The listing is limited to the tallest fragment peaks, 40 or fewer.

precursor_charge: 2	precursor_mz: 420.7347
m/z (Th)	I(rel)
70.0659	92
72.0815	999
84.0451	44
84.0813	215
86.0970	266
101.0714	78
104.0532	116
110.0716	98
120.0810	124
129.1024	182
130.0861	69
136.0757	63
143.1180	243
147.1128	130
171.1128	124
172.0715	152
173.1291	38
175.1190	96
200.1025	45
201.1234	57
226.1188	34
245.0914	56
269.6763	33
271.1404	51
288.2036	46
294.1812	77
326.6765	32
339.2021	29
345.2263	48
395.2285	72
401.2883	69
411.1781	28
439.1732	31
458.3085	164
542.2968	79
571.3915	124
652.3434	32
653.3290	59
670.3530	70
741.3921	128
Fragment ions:
72.08	imm V
84.05	imm Q-NH3
84.08	imm K-NH3
101.07	imm Q
120.08	imm F
129.10	y1-H2O
130.09	y1-NH3
143.12	a2
147.11	y1
171.11	b2
200.10	int AQ
294.18	y2
326.68	y5-H2O^2
395.23	y3
542.30	y4
652.34	y5-H2O
653.33	y5-NH3
670.35	y5
741.39	y6
Suggested sequence: VAQFTFK, probability 0.99
Modified residues: none; Matched intensity: 62%; Observed mass: 839.455 Da
Probably co-isolated: GNVIILGR (2+), giving b2 172.07, y1 175.12, b3 271.14, y3 345.23, y4 458.31, y5 571.39

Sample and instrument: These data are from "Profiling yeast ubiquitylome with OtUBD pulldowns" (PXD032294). The sample under study is from Saccharomyces cerevisiae. Sample details: material: whole cell lysate, affinity pulldown eluate; medium: YPD; time: mid-exponential phase. The proteins had been digested by trypsin. The experiment used Q Exactive as its mass spectrometer.